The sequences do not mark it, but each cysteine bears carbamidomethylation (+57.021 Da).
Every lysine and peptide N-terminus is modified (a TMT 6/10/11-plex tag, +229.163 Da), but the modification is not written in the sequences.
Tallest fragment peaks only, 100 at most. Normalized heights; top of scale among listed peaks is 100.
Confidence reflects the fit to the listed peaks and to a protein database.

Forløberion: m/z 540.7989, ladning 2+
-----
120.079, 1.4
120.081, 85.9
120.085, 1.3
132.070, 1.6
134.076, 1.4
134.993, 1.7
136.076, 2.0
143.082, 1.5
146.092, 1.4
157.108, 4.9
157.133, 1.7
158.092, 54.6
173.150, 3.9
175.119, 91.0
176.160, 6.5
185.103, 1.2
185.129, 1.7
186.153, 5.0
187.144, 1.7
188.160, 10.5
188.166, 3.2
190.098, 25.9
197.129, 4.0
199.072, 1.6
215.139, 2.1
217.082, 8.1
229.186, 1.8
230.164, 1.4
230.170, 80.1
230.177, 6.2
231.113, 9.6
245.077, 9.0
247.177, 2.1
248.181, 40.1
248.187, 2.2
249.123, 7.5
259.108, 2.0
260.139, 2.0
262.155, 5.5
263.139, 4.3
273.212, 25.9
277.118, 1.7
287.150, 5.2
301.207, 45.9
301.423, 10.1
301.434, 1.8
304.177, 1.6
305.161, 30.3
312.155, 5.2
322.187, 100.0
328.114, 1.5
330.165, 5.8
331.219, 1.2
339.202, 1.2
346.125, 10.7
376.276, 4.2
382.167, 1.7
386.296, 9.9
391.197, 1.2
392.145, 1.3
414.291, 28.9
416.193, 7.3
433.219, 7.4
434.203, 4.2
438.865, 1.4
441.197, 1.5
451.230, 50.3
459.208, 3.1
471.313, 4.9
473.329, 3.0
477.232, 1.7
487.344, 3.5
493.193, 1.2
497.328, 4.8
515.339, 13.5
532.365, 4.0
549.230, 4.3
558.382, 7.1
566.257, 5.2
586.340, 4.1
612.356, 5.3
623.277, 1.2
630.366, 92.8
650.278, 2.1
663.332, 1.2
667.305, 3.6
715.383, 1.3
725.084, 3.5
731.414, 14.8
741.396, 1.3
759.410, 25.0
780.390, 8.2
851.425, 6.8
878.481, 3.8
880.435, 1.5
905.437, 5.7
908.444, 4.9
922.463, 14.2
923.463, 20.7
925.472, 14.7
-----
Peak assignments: 175.12 y1 +R, 322.19 y2 +F, 451.23 y3 +E, 566.26 y4 +D, 667.31 y5 +T, 780.39 y6 +L, 301.21 b1 +A, 414.29 b2 +L, 515.34 b3 +T, 630.37 b4 +D, 759.41 b5 +E, 157.11 y1-H2O, 158.09 y1-NH3, 304.18 y2-H2O, 305.16 y2-NH3, 433.22 y3-H2O, 434.20 y3-NH3, 549.23 y4-NH3, 650.28 y5-NH3, 497.33 b3-H2O, 612.36 b4-H2O, 741.40 b5-H2O, 273.21 a1, 386.30 a2, 487.34 a3, 731.41 a5, 187.14 internal LT-CO, 197.13 internal LT-H2O, 199.07 internal TD-H2O, 215.14 internal LT, 217.08 internal TD, 245.08 internal DE, 249.12 internal EF-CO, 259.11 internal EF-H2O, 277.12 internal EF, 312.16 internal LTD-H2O, 328.11 internal TDE-H2O, 330.17 internal LTD, 346.13 internal TDE, 392.15 internal DEF, 459.21 internal LTDE, 493.19 internal TDEF, 120.08 imm. F, 230.17 tag ion
Likeliest peptide: ALTDEFR (99%)
PTMs: only the fixed ones
Chemical formula: C45[13C]4H78N11[15N]O15
Calculated monoisotopic mass: 1079.5814 Da
Matched intensity: 75%
Bond coverage: 6 of 6
Organism: Mus musculus
Order not shown by the fragments: none

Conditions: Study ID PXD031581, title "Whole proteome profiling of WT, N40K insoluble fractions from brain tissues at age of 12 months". This one is from Mus musculus. Sample details: run type: fraction series; material: hippocampus; time: 12 months of age; extract: RIPA-insoluble fraction (8 M urea, 2% SDS); tmt mix: wild type and N40K transgenic; fraction: 35. Proteins were proteolysed with trypsin. MS/MS on Q Exactive HF, fragmentation by HCD.